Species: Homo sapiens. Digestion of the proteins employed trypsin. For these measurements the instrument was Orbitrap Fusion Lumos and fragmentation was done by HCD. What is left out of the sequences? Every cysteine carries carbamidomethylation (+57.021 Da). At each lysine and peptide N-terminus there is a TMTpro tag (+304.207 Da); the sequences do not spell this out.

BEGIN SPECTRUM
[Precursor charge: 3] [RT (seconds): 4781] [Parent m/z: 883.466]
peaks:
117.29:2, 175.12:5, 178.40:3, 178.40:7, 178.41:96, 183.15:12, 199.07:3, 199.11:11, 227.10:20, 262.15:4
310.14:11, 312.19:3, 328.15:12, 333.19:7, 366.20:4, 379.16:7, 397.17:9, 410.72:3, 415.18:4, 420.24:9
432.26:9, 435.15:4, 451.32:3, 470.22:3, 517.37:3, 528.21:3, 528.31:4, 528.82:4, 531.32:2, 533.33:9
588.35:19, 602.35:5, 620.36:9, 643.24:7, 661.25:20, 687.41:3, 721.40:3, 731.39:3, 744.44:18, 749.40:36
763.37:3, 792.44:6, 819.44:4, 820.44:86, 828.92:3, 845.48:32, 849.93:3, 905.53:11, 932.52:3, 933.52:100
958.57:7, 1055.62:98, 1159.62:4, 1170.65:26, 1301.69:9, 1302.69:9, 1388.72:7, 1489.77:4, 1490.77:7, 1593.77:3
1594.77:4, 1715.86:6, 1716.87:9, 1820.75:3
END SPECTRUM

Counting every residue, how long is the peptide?
Peptide length = 23 residues.

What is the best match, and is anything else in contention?
DLSEALPETSMDPITGVGVVASR - 99%

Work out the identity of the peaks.
175.12 is y1+, 199.11 is int. PE-CO, 227.10 is int. PE, 262.15 is y2+, 310.14 is int. PET-H2O, 312.19 is int. PIT, 328.15 is int. PET, 333.19 is y3+, 415.18 is int. PETS, 420.24 is b1+, 432.26 is y4+, 435.15 is int. TSMD, 528.31 is y11++, 528.82 is y11++ iso1, 531.32 is y5+, 533.33 is b2+, 588.35 is y6+, 602.35 is b3-H2O+, 620.36 is b3+, 661.25 is int. PETSMD, 687.41 is y7+, 721.40 is a4+, 731.39 is b4-H2O+, 744.44 is y8+, 749.40 is b4+, 792.44 is a5+, 820.44 is b5+, 845.48 is y9+, 849.93 is y17-NH3++, 905.53 is a6+, 933.52 is b6+, 958.57 is y10+, 1055.62 is y11+, 1159.62 is b8+, 1170.65 is y12+, 1301.69 is y13+, 1302.69 is y13+ iso1, 1388.72 is y14+, 1489.77 is y15+, 1490.77 is y15+ iso1, 1593.77 is b12+, 1594.77 is b12+ iso1, 1715.86 is y17+, 1716.87 is y17+ iso1